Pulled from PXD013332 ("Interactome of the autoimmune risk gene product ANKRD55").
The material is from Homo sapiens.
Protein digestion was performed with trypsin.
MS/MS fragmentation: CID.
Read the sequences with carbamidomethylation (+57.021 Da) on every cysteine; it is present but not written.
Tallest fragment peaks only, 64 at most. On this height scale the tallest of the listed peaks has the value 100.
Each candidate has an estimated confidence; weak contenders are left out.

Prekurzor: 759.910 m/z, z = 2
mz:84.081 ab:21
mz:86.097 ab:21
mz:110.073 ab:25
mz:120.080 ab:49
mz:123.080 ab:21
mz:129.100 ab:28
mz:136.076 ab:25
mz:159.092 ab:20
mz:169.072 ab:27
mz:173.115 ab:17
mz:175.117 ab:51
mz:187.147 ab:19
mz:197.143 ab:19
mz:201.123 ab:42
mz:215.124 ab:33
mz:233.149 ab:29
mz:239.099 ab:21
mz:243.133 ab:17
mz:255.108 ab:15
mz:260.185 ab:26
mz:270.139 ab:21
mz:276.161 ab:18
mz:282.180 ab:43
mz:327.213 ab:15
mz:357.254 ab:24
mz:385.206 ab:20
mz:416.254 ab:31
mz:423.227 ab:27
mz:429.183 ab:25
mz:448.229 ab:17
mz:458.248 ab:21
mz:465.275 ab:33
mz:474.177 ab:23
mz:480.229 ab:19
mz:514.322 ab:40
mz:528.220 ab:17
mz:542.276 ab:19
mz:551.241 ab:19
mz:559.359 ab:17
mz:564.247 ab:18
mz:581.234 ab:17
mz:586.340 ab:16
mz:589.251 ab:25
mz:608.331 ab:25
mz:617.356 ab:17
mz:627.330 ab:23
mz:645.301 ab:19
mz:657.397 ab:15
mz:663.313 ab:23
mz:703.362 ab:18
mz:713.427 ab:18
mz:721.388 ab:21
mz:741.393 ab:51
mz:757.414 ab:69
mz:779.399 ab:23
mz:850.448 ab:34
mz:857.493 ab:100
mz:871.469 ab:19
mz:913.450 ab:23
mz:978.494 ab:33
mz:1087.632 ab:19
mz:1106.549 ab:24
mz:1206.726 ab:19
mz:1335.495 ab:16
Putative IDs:
#1 LSVLQQELNAFTR (0.99)
Mods: none | Formula: C67H111N19O21 | Calculated mass: 1517.8202 Da | Backbone bonds with an ion: 9 of 12 | Measured neutral mass: 1517.805 Da
Fragment assignments: y1 (175.117), imm. F (120.080), b3-18 (282.180), b2 (201.123), y7 (850.448), y8 (978.494), y3 (423.227), y9 (1106.549), y6 (721.388), imm. L/I (86.097), y2 (276.161), y12^2 (703.362)